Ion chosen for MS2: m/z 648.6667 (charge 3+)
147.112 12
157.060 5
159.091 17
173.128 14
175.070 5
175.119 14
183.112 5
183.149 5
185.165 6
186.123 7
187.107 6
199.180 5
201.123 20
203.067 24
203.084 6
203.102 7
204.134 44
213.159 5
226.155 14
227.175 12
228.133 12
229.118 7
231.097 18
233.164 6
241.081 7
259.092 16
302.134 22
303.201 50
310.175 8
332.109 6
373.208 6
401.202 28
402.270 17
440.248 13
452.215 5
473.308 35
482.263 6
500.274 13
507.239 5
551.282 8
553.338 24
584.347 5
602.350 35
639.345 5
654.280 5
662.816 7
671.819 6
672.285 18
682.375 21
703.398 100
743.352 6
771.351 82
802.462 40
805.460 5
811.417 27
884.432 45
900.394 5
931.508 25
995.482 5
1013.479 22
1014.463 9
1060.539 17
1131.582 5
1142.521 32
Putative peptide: SDEPKDVIEEVTEAVVGK
Confidence: secure
Modified residues: none
Molecular formula: C83H138N20O33
Precursor error: +2.4 ppm
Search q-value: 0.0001
Taxon: Rattus norvegicus
Measured neutral mass: 1942.978 Da
Matched peaks:
147.112 12 y(1)
157.060 5 unknown
159.091 17 unknown
173.128 14 int. VT-CO
175.070 5 a(2)
175.119 14 unknown
183.112 5 int. VT-H2O
183.149 5 unknown
185.165 6 int. VI-CO
186.123 7 y(2)-H2O
187.107 6 y(2)-NH3
199.180 5 unknown
201.123 20 int. VT
203.067 24 b(2)
203.084 6 unknown
203.102 7 int. TE-CO
204.134 44 y(2)
213.159 5 int. VI
226.155 14 int. PK
227.175 12 unknown
228.133 12 unknown
229.118 7 int. EV
231.097 18 int. TE
233.164 6 unknown
241.081 7 int. EE-H2O
259.092 16 int. EE
302.134 22 int. TEA
303.201 50 y(3)
310.175 8 unknown
332.109 6 b(3)
373.208 6 unknown
401.202 28 int. VTEA
402.270 17 y(4)
440.248 13 int. PKDV
452.215 5 unknown
473.308 35 y(5)
482.263 6 unknown
500.274 13 unknown
507.239 5 b(9) 2+
551.282 8 unknown
553.338 24 int. PKDVI
584.347 5 y(6)-H2O
602.350 35 y(6)
639.345 5 unknown
654.280 5 b(6)-H2O
662.816 7 b(12)-H2O 2+
671.819 6 b(12) 2+
672.285 18 b(6)
682.375 21 int. PKDVIE
703.398 100 y(7)
743.352 6 a(7)
771.351 82 b(7)
802.462 40 y(8)
805.460 5 unknown
811.417 27 unknown
884.432 45 b(8)
900.394 5 unknown
931.508 25 y(9)
995.482 5 unknown
1013.479 22 b(9)
1014.463 9 unknown
1060.539 17 y(10)
1131.582 5 unknown
1142.521 32 b(10)

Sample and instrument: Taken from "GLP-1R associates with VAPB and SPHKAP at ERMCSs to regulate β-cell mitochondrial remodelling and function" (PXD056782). Sample: Rattus norvegicus. Sample conditions: material: beta cell line (insulinoma cells); extract: anti-FLAG co-immunoprecipitate, on-bead tryptic digest. The digesting enzyme was trypsin. Instrument: Q Exactive; fragmentation: HCD.